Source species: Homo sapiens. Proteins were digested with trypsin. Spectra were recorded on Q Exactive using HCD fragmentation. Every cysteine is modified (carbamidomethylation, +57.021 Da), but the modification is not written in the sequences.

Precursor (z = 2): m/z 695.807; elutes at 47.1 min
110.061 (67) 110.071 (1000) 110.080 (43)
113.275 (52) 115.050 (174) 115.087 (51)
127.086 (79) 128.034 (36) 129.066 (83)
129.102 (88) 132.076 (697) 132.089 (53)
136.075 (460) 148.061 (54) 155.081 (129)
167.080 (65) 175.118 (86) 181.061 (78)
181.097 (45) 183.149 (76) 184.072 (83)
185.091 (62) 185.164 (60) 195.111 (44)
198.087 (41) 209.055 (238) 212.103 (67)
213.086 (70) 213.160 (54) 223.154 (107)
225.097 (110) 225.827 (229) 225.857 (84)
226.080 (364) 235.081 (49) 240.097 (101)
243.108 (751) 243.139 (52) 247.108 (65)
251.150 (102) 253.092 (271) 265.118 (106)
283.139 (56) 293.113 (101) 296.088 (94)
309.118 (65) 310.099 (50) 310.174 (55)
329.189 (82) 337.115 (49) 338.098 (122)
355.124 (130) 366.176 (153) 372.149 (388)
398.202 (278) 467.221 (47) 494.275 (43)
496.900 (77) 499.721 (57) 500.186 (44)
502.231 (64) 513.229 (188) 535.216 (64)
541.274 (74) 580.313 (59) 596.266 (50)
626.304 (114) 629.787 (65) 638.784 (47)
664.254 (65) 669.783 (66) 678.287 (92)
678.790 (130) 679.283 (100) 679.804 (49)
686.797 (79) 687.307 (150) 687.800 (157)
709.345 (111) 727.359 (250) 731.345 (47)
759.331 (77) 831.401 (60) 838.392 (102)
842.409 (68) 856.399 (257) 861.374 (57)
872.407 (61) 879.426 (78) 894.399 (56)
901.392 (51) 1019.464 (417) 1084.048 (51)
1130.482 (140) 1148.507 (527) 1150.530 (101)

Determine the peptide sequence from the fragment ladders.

Charge 2+ and m/z 695.807 put the neutral mass of the precursor at 1389.599 Da.

From the C-terminus, the y series, with water plus one proton (19.018) as its origin:
y1 148.061: +129.043 = E
y3 398.202: +250.141 = tentatively H + L/I, order unknown
y4 513.229: +115.027 = D
y5 626.304: +113.075 = L/I
y6 727.359: +101.055 = T
y7 856.399: +129.040 = E
y8 1019.464: +163.065 = Y
y9 1148.507: +129.043 = E
Final y -> MH+: 242.10 = tentatively N + Q, order unknown

Start at 1.007 (a proton) and follow the b series from the N-terminus:
b2 243.108: +242.101 = tentatively N + Q, order unknown
b3 372.149: +129.041 = E
b4 535.216: +163.067 = Y
b5 664.254: +129.038 = E
b(n) 1130.482: +466.228 = residues left unassigned
MH+ minus water minus the last b ion: 242.11 = tentatively E + L/I, or N + Q, order unknown

Joining the ladders at b 1130.482 and y 398.202: 137.07 = H
Joining the ladders at b 1130.482 and y 148.061: 113.07 = L/I

So far the sequence reads [242.101]EYETLDHLE, with masses in place of the unread parts. L stands for leucine or isoleucine, which have the same mass.

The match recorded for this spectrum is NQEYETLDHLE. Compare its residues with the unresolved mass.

NQ weighs 242.102, for the gap of 242.101.
Calculated mass 1389.605 Da; observed 1389.599 Da.

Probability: 0.99
Peak labels: 110.07 is Imm-H | 136.08 is Imm-Y | 148.06 is y1 | 223.15 is HL-CO internal | 225.10 is b2-H2O | 226.08 is b2-NH3 | 243.11 is b2 | 251.15 is HL internal | 253.09 is DH internal | 265.12 is EY-CO internal | 293.11 is EY internal | 355.12 is b3-NH3 | 366.18 is LDH internal | 372.15 is b3 | 398.20 is y3 | 467.22 is TLDH internal | 513.23 is y4 | 535.22 is b4 | 626.30 is y5 | 629.79 is y10-H2O^2 | 638.78 is y10^2 | 664.25 is b5 | 686.80 is precursor-H2O^2 | 709.35 is y6-H2O | 727.36 is y6 | 838.39 is y7-H2O | 856.40 is y7 | 1019.46 is y8 | 1130.48 is b9 | 1148.51 is y9